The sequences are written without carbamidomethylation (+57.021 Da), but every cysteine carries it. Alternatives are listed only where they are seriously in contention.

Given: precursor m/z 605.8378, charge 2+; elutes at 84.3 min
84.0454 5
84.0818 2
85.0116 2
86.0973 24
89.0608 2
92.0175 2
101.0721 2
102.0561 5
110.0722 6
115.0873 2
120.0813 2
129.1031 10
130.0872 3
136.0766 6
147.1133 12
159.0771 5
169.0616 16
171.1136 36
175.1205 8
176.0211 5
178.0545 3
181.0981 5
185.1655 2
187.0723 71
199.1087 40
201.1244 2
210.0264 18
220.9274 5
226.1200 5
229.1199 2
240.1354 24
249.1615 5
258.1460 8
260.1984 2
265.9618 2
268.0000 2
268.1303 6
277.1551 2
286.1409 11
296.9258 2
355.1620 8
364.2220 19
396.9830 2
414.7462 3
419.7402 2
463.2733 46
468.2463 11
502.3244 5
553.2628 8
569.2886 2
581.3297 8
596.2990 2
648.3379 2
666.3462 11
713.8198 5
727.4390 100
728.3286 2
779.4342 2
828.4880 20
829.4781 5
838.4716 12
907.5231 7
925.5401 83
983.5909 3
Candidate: EGVPTPQEILK [0.99]
Molecular formula: C54H91N13O18; Calculated mass: 1209.6605 Da; Error: +0.4 ppm; Intensity explained: 80%; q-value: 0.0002; Order not fixed by the main ion series: E1-G2, P6-Q7, E8-I9
Fragment assignments: y1 +K (147.1133), y2 +L (260.1984), y4 +EI (502.3244), y6 +PQ (727.4390), y6++ (364.2220), y7 +T (828.4880), y7++ (414.7462), y8 +P (925.5401), y8++ (463.2733), b2 +EG (187.0723), b3 +V (286.1409), y1-H2O (129.1031), y1-NH3 (130.0872), y8-H2O (907.5231), b2-H2O (169.0616), b3-H2O (268.1303), a1 (102.0561), a2 (159.0771), a3 (258.1460), int(PT-CO) (171.1136), int(PT-H2O) (181.0981), int(PT) (199.1087), int(PQ) (226.1200), int(PQE) (355.1620), int(PQEI) (468.2463), int(PTPQE) (553.2628), int(PQEIL) (581.3297), int(PTPQEI) (666.3462), imm(E-H2O) (84.0454), imm(K-NH3) (84.0818), imm(L/I) (86.0973), imm(Q) (101.0721)

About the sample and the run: For digestion, trypsin was used. Source instrument: Q Exactive.